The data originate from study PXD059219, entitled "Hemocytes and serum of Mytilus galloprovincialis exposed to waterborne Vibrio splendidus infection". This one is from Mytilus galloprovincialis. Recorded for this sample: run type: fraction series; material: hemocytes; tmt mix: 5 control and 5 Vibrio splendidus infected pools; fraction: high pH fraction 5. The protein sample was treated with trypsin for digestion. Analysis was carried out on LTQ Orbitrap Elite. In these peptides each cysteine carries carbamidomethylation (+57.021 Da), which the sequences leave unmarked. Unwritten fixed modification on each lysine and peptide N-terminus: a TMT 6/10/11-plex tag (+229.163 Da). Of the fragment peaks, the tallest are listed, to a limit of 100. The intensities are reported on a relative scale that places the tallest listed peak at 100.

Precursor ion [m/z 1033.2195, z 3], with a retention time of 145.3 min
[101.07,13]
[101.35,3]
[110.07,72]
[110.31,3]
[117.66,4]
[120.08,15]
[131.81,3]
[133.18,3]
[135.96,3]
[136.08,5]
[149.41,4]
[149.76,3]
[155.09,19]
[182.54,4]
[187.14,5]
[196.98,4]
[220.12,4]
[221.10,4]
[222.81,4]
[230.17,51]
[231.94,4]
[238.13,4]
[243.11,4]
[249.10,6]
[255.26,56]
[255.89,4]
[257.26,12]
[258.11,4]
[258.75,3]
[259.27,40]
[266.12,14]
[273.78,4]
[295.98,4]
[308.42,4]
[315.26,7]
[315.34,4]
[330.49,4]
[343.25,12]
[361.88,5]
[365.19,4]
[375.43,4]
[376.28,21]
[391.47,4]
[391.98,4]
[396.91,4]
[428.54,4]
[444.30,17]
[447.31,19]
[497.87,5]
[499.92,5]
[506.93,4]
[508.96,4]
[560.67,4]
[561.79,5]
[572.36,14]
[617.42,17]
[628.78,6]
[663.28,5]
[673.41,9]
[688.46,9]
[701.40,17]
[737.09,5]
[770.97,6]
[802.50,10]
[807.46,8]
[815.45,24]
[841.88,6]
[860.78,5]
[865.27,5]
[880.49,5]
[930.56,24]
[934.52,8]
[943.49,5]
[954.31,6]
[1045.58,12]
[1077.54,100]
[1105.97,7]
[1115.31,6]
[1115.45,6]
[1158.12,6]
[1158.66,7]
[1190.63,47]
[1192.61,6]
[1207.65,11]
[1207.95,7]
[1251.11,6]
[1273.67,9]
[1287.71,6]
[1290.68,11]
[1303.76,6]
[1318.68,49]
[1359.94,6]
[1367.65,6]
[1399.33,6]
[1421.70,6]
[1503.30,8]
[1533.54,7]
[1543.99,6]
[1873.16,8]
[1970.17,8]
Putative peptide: LTQENFDLQHQVQELDGANAGLAK
Posterior probability: 0.99
Not ruled out: none
PTMs: only the fixed ones
Formula: C129[13C]8H219N35[15N]2O44
Calculated mass: 3096.6246 Da
Error: +3.9 ppm
Bond coverage: 17 of 23
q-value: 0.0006
Measured neutral mass: 3096.637 Da
Residues the ladder does not order: F6-D7, H10-Q13, G17-A18, G21-L22
Annotation: 101.07 -> Q immonium, 110.07 -> H immonium, 120.08 -> F immonium, 230.17 -> tag ion, 238.13 -> int. QH-CO, 243.11 -> int. GAN, 258.11 -> int. QE, 266.12 -> int. QH, 315.26 -> a1, 343.25 -> b1, 365.19 -> int. HQV, 376.28 -> y1, 444.30 -> b2, 447.31 -> y2, 572.36 -> b3, 617.42 -> y4, 673.41 -> a4, 688.46 -> y5, 701.40 -> b4, 802.50 -> y6, 815.45 -> b5, 930.56 -> y8, 1045.58 -> y9, 1077.54 -> b7, 1158.66 -> y10, 1190.63 -> b8, 1287.71 -> y11, 1290.68 -> a9, 1318.68 -> b9